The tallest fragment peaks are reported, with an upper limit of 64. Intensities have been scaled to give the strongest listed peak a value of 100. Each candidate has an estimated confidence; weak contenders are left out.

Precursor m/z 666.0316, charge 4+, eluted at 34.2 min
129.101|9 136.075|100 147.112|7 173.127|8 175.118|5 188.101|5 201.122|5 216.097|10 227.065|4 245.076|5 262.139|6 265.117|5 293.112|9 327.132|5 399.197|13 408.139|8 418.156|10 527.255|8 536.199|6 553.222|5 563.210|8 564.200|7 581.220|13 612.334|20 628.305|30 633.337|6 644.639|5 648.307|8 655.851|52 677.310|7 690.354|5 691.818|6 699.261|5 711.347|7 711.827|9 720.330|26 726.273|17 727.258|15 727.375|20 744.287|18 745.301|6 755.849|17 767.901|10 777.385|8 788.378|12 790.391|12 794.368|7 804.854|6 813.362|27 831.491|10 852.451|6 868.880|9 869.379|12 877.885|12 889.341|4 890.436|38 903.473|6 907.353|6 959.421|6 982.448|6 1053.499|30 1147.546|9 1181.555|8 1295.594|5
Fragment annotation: 136.08: Imm-Y | 890.44: y7 | 628.31: y5 | 1053.50: y8 | 813.36: y14(2+) | 720.33: y12(2+) | 727.38: y6 | 744.29: b6 | 726.27: b6-H2O | 755.85: y13(2+) | 727.26: b6-NH3 | 399.20: y3 | 581.22: b5 | 877.89: y15(2+) | 869.38: y15-NH3(2+) | 216.10: b2 | 418.16: b4 | 868.88: y15-H2O(2+) | 711.83: y12-NH3(2+) | 293.11: internal YE | 129.10: y1-H2O | 648.31: y10(2+) | 1181.56: y9 | 563.21: b5-H2O | 408.14: internal YED | 527.26: y4 | 173.13: internal VT-CO | 147.11: y1 | 564.20: b5-NH3 | 804.85: y14-NH3(2+) | 691.82: y11(2+) | 907.35: b7 | 959.42: y16(2+) | 262.14: y2 | 265.12: internal YE-CO | 327.13: internal YY | 1295.59: y10 | 188.10: a2 | 553.22: a5 | 245.08: internal ED | 201.12: internal VT | 889.34: b7-H2O | 227.07: internal ED-H2O
Proposed peptides:
#1 NTSDYYYEDAGSNQYYVTQHDK	very high
Mods: none
Theoretical neutral mass: 2660.0939 Da
Mass error: +1.3 ppm
Share of listed intensity explained: 74%
Bond coverage: 19 of 21
Organism: Saccharomyces cerevisiae
Order not fixed by the main ion series: N1-T2, S3-D4

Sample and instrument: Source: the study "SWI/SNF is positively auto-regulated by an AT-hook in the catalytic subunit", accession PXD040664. The sample analysed here came from Saccharomyces cerevisiae. Recorded for this sample: material: purified SWI/SNF complex bound to nucleosomes; treatment: BS3 crosslinking; dose: 115 uM BS3; time: 2 h crosslinking. The peptides result from digestion with trypsin. The measurements used LTQ Orbitrap Elite as the mass spectrometer and HCD for fragmentation.